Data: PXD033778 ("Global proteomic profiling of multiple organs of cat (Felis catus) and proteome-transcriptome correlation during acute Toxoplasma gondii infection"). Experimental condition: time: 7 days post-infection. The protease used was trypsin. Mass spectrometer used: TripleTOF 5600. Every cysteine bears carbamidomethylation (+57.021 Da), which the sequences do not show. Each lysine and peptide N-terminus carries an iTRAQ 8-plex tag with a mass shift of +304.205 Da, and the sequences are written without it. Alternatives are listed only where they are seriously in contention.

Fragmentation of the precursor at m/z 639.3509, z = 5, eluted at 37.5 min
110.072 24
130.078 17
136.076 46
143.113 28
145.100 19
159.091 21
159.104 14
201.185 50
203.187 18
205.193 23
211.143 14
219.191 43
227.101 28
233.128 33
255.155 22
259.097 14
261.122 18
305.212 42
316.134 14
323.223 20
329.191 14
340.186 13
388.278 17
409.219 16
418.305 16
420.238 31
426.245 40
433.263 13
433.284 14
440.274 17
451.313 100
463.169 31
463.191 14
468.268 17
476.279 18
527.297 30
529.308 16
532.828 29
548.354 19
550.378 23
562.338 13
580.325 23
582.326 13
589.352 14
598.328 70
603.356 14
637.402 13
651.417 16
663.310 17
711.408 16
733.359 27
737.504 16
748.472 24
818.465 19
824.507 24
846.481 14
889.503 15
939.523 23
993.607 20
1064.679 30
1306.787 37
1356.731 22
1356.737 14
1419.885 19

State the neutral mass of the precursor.
3191.718 Da, the result of (m/z minus 1.00728) times 5.

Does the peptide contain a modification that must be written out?
No, there is none to report.

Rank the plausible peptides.
KQQAIELTQEEPYSDIIATPGPR
ID confidence: 99%

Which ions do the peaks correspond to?
imm(Y) at 136.076; whole tag at 305.212; y3+ at 329.191; y4-NH3+ at 409.219; y4+ at 426.245; b2++ at 433.284; y5+ at 527.297; b4++ at 532.828; y6-H2O+ at 580.325; y6+ at 598.328; y7+ at 711.408; b1+ at 737.504; y8+ at 824.507; b10++ at 889.503; y9+ at 939.523; b4+ at 1064.679; b6+ at 1306.787; b7+ at 1419.885

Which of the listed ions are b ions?
b1, b2, b4, b6, b7 and b10.

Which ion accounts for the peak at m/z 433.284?
m/z 433.284 is assigned as b2++, that is, the first 2 residues (KQ), charge 2+.

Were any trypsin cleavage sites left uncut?
Missed cleavages: 1; C-terminal to K1.

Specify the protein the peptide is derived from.
RAD21 cohesin complex component (RAD21, A0ABI7XR14), residues 605 to 627.